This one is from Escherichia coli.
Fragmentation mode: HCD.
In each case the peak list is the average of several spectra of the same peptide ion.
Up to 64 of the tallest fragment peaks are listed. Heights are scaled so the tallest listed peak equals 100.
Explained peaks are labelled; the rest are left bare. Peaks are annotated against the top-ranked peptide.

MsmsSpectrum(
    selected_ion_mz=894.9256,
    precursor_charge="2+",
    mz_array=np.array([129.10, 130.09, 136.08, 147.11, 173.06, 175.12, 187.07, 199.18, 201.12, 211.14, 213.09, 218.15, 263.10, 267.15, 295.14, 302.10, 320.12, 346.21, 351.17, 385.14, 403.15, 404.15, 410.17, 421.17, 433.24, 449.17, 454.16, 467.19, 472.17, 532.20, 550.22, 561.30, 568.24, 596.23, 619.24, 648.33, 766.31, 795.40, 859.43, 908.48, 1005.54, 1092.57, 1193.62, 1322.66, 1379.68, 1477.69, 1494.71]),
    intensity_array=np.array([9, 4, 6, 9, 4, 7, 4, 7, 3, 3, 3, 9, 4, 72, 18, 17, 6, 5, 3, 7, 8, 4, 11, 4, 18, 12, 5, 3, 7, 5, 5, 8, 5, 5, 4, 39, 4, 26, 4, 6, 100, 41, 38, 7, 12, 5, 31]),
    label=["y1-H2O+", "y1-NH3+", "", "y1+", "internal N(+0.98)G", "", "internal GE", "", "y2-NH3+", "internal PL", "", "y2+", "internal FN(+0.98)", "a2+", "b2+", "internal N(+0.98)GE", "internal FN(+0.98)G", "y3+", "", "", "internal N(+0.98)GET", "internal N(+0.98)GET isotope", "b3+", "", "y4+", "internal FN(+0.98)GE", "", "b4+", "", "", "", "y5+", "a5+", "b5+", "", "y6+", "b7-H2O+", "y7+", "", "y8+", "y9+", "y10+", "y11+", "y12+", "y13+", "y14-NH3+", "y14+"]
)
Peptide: FFN(+0.98)GETSPLFSQSQAK
Confidence: 99%
Mods: deamidation on N3
Molecular formula: C81H117N19O27
Calculated mass: 1787.8366 Da
Intensity explained: 89%
Species: Escherichia coli
Stretches of unproven order: none